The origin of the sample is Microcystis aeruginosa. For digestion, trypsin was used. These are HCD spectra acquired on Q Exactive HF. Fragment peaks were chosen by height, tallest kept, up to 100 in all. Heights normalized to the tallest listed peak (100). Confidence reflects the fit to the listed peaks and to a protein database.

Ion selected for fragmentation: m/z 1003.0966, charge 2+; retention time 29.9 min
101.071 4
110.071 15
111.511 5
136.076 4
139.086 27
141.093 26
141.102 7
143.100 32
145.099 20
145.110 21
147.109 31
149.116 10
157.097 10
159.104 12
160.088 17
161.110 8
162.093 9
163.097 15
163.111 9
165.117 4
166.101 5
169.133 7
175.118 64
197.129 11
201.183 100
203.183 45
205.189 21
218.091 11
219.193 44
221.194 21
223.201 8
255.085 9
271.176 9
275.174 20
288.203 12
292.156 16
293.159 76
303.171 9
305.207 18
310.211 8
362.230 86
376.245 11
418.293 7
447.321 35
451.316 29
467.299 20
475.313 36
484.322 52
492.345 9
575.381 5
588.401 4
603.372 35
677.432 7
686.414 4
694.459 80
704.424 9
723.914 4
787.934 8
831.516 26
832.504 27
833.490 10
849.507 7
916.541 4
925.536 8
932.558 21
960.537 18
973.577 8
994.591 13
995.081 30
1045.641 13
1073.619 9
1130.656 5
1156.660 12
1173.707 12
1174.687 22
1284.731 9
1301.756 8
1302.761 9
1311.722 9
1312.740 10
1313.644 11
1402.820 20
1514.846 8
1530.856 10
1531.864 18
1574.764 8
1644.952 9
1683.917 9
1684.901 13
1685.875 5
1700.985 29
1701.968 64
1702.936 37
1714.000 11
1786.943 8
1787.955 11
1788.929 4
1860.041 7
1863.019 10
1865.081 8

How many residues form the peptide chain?
Residue count: 15.

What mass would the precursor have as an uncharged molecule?
2004.179 Da, obtained as 2 × (m/z − 1.00728).

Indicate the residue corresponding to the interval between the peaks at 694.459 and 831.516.
They sit 137.057 apart, and that matches histidine (H) (residue mass 137.059).

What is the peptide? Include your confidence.
[+304.2054]-GLQTQQLTHPLPVLR
Certainty: 99%

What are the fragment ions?
175.118 -> y1 | 288.203 -> y2 | 484.322 -> y4 | 694.459 -> y6 | 831.516 -> y7 | 932.558 -> y8 | 1045.641 -> y9 | 1173.707 -> y10 | 1301.756 -> y11 | 1402.820 -> y12 | 1530.856 -> y13 | 362.230 -> b1 | 475.313 -> b2 | 603.372 -> b3 | 704.424 -> b4 | 960.537 -> b6 | 1073.619 -> b7 | 1174.687 -> b8 | 1311.722 -> b9 | 271.176 -> y2-NH3 | 467.299 -> y4-NH3 | 677.432 -> y6-NH3 | 1284.731 -> y11-NH3 | 686.414 -> b4-H2O | 1156.660 -> b8-H2O | 1700.985 -> b13-NH3 | 447.321 -> a2 | 575.381 -> a3 | 994.591 -> prec-NH3++ | 310.211 -> internal-LPV | 101.071 -> Q immonium | 110.071 -> H immonium | 1302.761 -> y11 isotope | 1531.864 -> y13 isotope

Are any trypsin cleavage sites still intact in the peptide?
It has none.